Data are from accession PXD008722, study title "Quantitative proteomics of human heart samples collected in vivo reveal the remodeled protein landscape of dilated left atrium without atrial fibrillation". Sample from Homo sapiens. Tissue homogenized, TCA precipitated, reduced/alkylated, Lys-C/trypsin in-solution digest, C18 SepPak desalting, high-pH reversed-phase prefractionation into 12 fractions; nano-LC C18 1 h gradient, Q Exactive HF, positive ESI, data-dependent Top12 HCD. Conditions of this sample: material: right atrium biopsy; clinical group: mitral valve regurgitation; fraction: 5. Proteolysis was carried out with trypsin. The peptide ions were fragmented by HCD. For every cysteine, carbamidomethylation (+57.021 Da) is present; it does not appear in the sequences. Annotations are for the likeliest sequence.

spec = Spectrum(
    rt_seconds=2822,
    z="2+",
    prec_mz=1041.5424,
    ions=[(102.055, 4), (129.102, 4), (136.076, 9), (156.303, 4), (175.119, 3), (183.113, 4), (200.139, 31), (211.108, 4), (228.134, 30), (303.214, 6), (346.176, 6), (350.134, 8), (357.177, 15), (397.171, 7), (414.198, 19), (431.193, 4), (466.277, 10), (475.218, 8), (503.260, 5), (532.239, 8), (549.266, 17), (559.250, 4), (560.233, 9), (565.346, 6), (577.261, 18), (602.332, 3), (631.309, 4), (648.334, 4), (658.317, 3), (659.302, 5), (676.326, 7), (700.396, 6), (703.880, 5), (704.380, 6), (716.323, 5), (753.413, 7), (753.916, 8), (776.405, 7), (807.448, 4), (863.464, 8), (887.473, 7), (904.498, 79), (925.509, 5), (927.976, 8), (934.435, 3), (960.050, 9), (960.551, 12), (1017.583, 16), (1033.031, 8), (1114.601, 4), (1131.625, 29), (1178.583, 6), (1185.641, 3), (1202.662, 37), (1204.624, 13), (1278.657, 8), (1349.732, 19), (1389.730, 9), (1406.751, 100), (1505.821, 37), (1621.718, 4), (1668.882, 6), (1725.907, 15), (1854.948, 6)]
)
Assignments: y2 +RK at 303.214, y3 +Y at 466.277, y4 +V at 565.346, y6 +NQ at 807.448, y7 +P at 904.498, y8 +L at 1017.583, y9 +N at 1131.625, y10 +A at 1202.662, y11 +F at 1349.732, y12 +G at 1406.751, y12(2+) at 703.880, y13 +V at 1505.821, y13(2+) at 753.413, y14 +Y at 1668.882, y15 +G at 1725.907, y15(2+) at 863.464, y16 +E at 1854.948, y16(2+) at 927.976, b2 +NL at 228.134, b3 +E at 357.177, b4 +G at 414.198, b5 +Y at 577.261, b6 +V at 676.326, b11 at 1178.583, y1-H2O at 129.102, y7-NH3 at 887.473, y9-NH3 at 1114.601, y10-NH3 at 1185.641, y12-NH3 at 1389.730, b2-NH3 at 211.108, b4-NH3 at 397.171, b5-H2O at 559.250, b5-NH3 at 560.233, b6-H2O at 658.317, b6-NH3 at 659.302, b7-NH3 at 716.323, b9-NH3 at 934.435, a2 at 200.139, a5 at 549.266, a6 at 648.334, parent-NH3(2+) at 1033.031, int. EGY at 350.134, Imm-E at 102.055, Imm-Y at 136.076, y12(2+) isotope at 704.380, y13(2+) isotope at 753.916
Call: NLEGYVGFANLPNQVYRK
Confidence in the match: confident
Modifications: none; Elemental formula: C95H144N26O27; Monoisotopic mass: 2081.0694 Da; Error: +0.4 ppm; Share of listed intensity explained: 85%; Backbone bonds with an ion: 14 of 17; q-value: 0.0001; Taxon: Homo sapiens